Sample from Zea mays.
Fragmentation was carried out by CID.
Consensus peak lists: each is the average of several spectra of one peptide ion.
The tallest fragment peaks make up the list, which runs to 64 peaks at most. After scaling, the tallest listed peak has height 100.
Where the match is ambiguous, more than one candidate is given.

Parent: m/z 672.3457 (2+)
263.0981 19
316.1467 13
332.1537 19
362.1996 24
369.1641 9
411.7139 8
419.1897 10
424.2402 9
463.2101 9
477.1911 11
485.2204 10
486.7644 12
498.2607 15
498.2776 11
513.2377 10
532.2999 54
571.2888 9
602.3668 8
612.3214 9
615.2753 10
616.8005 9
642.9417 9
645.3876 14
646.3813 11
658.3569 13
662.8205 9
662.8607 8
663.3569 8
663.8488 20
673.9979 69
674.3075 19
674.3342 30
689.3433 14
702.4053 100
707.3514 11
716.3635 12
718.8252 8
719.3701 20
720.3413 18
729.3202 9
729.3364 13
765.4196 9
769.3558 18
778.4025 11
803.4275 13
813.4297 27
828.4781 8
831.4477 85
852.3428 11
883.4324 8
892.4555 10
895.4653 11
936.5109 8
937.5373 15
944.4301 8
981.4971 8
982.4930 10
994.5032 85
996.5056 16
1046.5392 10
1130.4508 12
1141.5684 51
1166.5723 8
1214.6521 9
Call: TTFYEGIGLNTK [99%]
Chemical formula: C61H94N14O20; Explained intensity: 44%; Cleavages seen: 7 of 11; Stretches of unproven order: G8-L9, N10-K12
Identified fragments: 362.1996 [y3]; 532.2999 [y5]; 645.3876 [y6]; 702.4053 [y7]; 831.4477 [y8]; 994.5032 [y9]; 1141.5684 [y10]; 571.2888 [y10²⁺]; 513.2377 [b4]; 982.4930 [b9]; 813.4297 [y8-H2O]; 332.1537 [b3-H2O]; 463.2101 [int(YEGI)]; 646.3813 [y6 M+1]